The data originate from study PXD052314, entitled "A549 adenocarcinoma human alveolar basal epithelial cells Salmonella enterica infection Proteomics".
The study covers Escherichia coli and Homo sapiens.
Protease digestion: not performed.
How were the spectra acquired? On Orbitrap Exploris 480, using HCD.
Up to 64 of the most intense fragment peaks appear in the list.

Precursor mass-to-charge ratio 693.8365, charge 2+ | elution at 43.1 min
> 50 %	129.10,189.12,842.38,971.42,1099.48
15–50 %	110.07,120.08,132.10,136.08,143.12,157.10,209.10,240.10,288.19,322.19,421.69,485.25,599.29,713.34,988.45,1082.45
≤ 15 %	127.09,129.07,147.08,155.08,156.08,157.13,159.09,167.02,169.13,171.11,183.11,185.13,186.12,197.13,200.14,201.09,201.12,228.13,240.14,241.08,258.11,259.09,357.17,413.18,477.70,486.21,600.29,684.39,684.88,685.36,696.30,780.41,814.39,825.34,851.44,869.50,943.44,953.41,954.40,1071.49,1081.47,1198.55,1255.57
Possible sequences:
  AHLYNNEEQVGL (near certain, 99%)
Modifications: none | Calculated mass: 1385.6575 Da | Share of listed intensity explained: 76% | Bond coverage: 10 of 11
Peak identities: 110.07 (Imm-H), 129.10 (internal VG-CO), 132.10 (y1), 136.08 (Imm-Y), 157.10 (internal VG), 171.11 (y2-H2O), 189.12 (y2), 200.14 (internal QV-CO), 209.10 (b2), 228.13 (internal QV), 240.10 (internal EQ-H2O), 241.08 (internal EE-H2O), 258.11 (internal EQ), 259.09 (internal EE), 288.19 (y3), 322.19 (b3), 357.17 (b6²⁺), 413.18 (b7-NH3²⁺), 421.69 (b7²⁺), 477.70 (b8-NH3²⁺), 485.25 (b4), 486.21 (b8²⁺), 599.29 (b5), 713.34 (b6), 842.38 (b7), 953.41 (b8-H2O), 954.40 (b8-NH3), 971.42 (b8), 1071.49 (a9), 1081.47 (b9-H2O), 1082.45 (b9-NH3), 1099.48 (b9), 1198.55 (b10), 1255.57 (b11)